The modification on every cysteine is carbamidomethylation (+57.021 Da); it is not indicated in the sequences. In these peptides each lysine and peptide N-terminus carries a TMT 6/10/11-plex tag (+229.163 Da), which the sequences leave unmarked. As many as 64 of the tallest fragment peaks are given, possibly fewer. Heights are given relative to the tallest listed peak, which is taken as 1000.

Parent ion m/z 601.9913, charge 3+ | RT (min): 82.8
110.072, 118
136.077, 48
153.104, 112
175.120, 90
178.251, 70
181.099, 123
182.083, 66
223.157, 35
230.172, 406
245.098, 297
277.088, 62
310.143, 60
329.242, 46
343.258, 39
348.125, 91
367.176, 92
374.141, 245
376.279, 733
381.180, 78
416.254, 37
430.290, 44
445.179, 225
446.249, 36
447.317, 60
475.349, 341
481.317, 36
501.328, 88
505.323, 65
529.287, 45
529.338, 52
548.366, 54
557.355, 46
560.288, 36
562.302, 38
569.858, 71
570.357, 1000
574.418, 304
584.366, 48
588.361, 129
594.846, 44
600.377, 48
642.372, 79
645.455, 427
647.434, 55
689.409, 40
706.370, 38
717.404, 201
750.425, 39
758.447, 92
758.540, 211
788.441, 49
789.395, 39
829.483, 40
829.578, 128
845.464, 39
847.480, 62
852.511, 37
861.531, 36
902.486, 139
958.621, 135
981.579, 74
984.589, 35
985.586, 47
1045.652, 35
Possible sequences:
1. VTASEAGGITQHIGAY | 90%
PTMs: only the fixed ones
Calculated monoisotopic mass: 1802.9366 Da
Precursor error: +8.6 ppm
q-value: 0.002
From protein: Translation initiation factor IF-2 (infB, Q24UI6)
Residues: 498-513
Taxon: Desulfitobacterium hafniense
Precursor neutral mass: 1802.952 Da
Specificity: one end was not made by the enzyme
Order taken from the database: T10-Q11, H12-I13, G14-A15
Peaks accounted for: 110.072 -> imm H, 136.077 -> imm Y, 182.083 -> y(1), 230.172 -> cleaved tag, 310.143 -> y(3), 329.242 -> b(1), 430.290 -> b(2), 501.328 -> b(3), 560.288 -> y(5), 588.361 -> b(4), 689.409 -> a(5), 717.404 -> b(5), 788.441 -> b(6), 789.395 -> y(7), 845.464 -> b(7), 902.486 -> b(8)

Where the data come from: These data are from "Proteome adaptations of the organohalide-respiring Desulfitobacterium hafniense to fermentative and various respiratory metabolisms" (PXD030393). Taxonomy: Desulfitobacterium hafniense DCB-2. The sample: strain: DCB-2; material: cells; extract: OFF-Gel peptide fraction; fraction: 05. Cleavage enzyme: trypsin. Precursors were fragmented using HCD; instrument: Orbitrap Fusion Lumos.